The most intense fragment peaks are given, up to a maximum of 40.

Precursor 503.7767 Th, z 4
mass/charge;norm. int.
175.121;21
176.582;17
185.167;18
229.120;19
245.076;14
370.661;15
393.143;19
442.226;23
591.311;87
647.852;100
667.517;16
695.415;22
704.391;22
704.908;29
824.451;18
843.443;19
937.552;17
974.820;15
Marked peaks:
  175.121 y1 +R
  695.415 y5
  824.451 y6 +E
  937.552 y7 +L
  591.311 y9 2+ +DE
  647.852 y10 2+ +L
  704.391 y11 2+ +L
  843.443 y13 2+ +DY
  442.226 b4
  185.167 a2
  245.076 internal-DE
Candidates, best first:
#1 VLNDYLLDELEKYTKR, 99%
Chemical formula: C91H146N22O29
Error: +7.5 ppm
Bonds covered: 9 of 15
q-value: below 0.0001
Protein match: Global transcriptional regulator CodY (codY, A0A8S0XCK3)
Residues: 246-261
Residues the ladder does not order: V1-N3, D8-E9, K12-K15

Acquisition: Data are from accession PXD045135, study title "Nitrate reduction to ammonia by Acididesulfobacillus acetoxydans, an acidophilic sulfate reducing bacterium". Origin (species): Acididesulfobacillus acetoxydans. Conditions of this sample: strain: DSM 29876; material: cells; medium: anoxic basal medium with glycerol and yeast extract; time: mid-exponential phase; treatment: nitrate as electron acceptor (20 mM nitrate). The proteins underwent trypsin digestion. Fragmentation was carried out by HCD, with Orbitrap Exploris 480 as the instrument.